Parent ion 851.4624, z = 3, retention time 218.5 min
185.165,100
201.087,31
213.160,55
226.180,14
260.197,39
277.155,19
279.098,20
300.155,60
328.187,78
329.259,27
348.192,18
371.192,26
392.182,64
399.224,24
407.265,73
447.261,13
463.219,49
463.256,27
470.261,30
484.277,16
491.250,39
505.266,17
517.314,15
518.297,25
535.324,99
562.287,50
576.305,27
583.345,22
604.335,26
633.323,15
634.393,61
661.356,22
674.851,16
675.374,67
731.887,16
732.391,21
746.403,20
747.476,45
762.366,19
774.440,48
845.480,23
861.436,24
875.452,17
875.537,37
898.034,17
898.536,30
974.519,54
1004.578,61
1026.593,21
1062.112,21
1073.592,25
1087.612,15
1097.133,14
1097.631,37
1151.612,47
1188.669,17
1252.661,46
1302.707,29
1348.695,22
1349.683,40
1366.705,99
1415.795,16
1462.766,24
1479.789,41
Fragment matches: y2 260.20; y3 407.27; y4 535.32; y5 634.39; y6 747.48; y7 875.54; y8 1004.58; y9 1151.61; y9(2+) 576.31; y10 1252.66; y11 1366.71; y12 1479.79; b2 213.16; b3 328.19; b4 491.25; b5 604.34; b6 675.37; b7 774.44; b8 845.48; b9 974.52; b10 1073.59; y4-H2O 517.31; y4-NH3 518.30; y9-CH4SO 1087.61; y10-CH4SO 1188.67; y11-CH4SO 1302.71; y11-H2O 1348.70; y11-NH3 1349.68; y11-H2O(2+) 674.85; y12-CH4SO 1415.80; y12-NH3 1462.77; y12-NH3(2+) 731.89; a2 185.17; a4 463.26; int. AE 201.09; int. YL 277.16; int. DY 279.10; int. VAE 300.16; int. YLA 348.19; int. EQL 371.19; int. LDY 392.18; int. VAEV 399.22; int. YLAV 447.26; int. DYLA 463.22; int. EQLV 470.26; int. LDYL 505.27; y12-NH3(2+)+i 732.39
What it could be:
1. VLDYLAVAEVINTM(+15.99)EQLVQFLK, probability 0.99
Modified residues: oxidation on M14; Monoisotopic mass: 2551.3608 Da; Intensity explained: 83%; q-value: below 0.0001; Source protein: Vinculin (Vinc, O46037); Protein positions: 140-161; Protein's organism: Drosophila melanogaster; Measured neutral mass: 2551.365 Da

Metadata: Taxon: Drosophila melanogaster. The sample: strain: S2R+; material: cells; genotype: control knockdown (lacZ dsRNA). Proteins were cut into peptides with trypsin. The peptide ions were fragmented by HCD; the mass spectrometer was Q Exactive Plus.